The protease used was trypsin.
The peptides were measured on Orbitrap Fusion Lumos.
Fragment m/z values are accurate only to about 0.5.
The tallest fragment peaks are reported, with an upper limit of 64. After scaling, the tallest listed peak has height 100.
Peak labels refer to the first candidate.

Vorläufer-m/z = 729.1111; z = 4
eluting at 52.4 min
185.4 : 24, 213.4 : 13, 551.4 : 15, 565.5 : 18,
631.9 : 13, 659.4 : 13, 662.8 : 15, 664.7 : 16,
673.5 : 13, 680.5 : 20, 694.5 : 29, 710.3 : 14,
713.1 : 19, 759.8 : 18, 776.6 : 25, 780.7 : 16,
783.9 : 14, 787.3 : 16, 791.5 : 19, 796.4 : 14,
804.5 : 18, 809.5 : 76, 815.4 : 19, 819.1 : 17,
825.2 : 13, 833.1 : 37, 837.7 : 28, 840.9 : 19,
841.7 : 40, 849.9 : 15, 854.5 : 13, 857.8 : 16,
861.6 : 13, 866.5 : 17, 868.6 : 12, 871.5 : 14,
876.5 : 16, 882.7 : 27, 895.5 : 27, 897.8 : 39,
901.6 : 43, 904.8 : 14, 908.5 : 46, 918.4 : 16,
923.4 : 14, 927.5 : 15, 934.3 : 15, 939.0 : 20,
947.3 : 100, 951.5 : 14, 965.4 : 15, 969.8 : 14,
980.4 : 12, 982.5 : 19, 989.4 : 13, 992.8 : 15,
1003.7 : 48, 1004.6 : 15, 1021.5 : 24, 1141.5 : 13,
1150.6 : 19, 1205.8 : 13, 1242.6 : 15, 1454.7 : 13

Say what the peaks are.
| m/z | ion |
|---|---|
| 565.5 | y5+ |
| 694.5 | y6+ +E |
| 809.5 | y7+ +D |
| 908.5 | y8+ +V |
| 1021.5 | y9+ +L |
| 1150.6 | y10+ +E |
| 969.8 | y17++ |
| 1141.5 | y21++ |
| 1205.8 | y22++ +E |
| 213.4 | b2+ +VL |
| 1454.7 | b13+ |
| 776.6 | b14++ +P |
| 833.1 | b15++ +L |
| 882.7 | b16++ +V |
| 947.3 | b17++ +E |
| 631.9 | b17+++ |
| 1003.7 | b18++ +L |
| 923.4 | b25+++ |
| 791.5 | y7-H2O+ |
| 673.5 | b6-NH3+ |
| 185.4 | a2+ |

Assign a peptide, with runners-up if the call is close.
VLYQEGSQANRHAPLVELVDEDSESK
Assignment confidence: 0.99

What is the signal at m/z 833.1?
At m/z 833.1: b15++, corresponding to the first 15 residues (VLYQEGSQANRHAPL), charge 2+.

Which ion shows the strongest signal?
The signal at m/z 947.3 corresponds to b17++, namely the first 17 residues (VLYQEGSQANRHAPLVE), charge 2+.